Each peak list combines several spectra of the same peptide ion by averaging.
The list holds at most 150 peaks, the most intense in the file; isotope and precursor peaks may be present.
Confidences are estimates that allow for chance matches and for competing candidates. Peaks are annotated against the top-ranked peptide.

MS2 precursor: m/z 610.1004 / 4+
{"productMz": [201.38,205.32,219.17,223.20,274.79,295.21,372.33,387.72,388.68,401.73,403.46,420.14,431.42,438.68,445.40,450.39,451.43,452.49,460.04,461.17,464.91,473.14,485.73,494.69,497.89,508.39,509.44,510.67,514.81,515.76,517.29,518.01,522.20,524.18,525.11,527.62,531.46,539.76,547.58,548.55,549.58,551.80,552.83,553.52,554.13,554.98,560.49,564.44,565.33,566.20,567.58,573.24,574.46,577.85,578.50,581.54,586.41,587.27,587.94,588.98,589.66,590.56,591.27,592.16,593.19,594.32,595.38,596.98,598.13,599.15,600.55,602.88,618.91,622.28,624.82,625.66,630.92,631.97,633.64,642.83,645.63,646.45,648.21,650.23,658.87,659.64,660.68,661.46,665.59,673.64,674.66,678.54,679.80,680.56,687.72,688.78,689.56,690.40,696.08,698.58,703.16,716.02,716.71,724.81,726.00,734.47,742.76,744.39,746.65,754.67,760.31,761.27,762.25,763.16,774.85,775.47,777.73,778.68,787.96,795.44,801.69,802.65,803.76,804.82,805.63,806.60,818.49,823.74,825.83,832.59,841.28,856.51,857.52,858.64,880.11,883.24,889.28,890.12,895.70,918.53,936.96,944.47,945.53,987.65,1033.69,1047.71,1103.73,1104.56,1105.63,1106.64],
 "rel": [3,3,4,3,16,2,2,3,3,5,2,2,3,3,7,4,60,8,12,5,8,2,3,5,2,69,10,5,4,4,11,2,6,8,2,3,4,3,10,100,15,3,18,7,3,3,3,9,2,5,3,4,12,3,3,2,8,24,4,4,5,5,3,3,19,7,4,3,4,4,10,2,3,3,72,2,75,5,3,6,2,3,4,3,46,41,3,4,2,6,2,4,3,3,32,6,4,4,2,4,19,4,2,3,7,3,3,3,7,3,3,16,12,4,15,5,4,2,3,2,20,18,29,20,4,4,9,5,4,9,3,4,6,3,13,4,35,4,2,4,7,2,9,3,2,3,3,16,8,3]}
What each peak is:
| m/z | ion |
|---|---|
| 451.43 | y(1) +K(+304.21) |
| 548.55 | y(2) +P |
| 274.79 | y(2)(2+) |
| 703.16 | y(9)(2+) |
| 818.49 | y(12)(2+) +SGS |
| 574.46 | b(3) +(+304.21)-GVL |
| 673.64 | b(4) +V |
| 1033.69 | b(8) |
| 517.29 | b(8)(2+) |
| 832.59 | b(13)(2+) |
| 889.28 | b(14)(2+) +L |
| 945.53 | b(15)(2+) +L |
| 508.39 | b(8)-18(2+) |
| 880.11 | b(14)-18(2+) |
| 774.85 | y(4) or y(11)(2+) |
| 452.49 | y(1) 13C |
| 549.58 | y(2) 13C |
| 674.66 | b(4) 13C |
Peptide: (+304.21)-GVLVESGSPEEFQLLPK(+304.21) [0.99]
Calculated mass: 2436.3726 Da; Source protein: Monodehydroascorbate reductase, chloroplastic/mitochondrial (MDAR5, P92947); Residues: 445-461; Species: Arabidopsis thaliana

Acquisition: Sampled organism(s): Arabidopsis thaliana. Fragmentation type: CID. Fragments were measured at unit resolution, so match them within 0.5 m/z.